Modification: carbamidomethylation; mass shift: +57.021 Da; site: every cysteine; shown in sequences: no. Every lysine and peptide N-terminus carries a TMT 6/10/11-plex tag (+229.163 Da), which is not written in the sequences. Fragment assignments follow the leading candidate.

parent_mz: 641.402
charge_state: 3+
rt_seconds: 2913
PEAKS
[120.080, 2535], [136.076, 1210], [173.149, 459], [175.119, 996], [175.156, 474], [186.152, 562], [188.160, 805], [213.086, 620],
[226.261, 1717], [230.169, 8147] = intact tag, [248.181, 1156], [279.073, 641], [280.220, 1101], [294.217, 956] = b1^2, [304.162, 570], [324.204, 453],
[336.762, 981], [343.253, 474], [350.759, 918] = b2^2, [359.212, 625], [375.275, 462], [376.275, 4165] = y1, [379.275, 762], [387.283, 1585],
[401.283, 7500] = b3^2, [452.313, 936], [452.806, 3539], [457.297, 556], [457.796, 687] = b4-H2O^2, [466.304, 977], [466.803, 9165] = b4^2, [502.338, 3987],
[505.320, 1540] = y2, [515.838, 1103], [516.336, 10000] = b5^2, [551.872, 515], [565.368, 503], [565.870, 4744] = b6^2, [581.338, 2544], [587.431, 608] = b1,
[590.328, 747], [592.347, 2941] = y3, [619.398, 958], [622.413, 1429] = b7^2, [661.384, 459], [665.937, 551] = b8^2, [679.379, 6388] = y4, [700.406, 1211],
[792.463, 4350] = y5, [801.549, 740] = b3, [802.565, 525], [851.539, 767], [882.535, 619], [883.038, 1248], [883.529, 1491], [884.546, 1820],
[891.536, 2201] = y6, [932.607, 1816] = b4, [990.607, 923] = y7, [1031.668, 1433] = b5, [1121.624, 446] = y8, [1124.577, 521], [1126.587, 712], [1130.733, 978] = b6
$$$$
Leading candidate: KLTMVVLSSEK - 99%
Modifications: only the fixed ones
Elemental formula: C78[13C]12H159N16[15N]3O23S
Theoretical neutral mass: 1921.1891 Da
Matched intensity: 62%
Backbone bonds with an ion: 10 of 10
Protein match: THO complex subunit 2 (THOC2, Q8NI27)
Position in protein: 312-322
Organism: Homo sapiens
Precursor neutral mass: 1921.184 Da
Order not fixed by the main ion series: none

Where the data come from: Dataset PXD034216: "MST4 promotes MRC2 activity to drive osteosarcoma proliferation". Species: Homo sapiens. Recorded for this sample: strain: SaOS-2; material: osteosarcoma cells; tmt mix: MST4 overexpression and empty vector control, three replicates each. Protease for the digest: trypsin. Mass spectrometer: Orbitrap Fusion. Fragmentation method: HCD.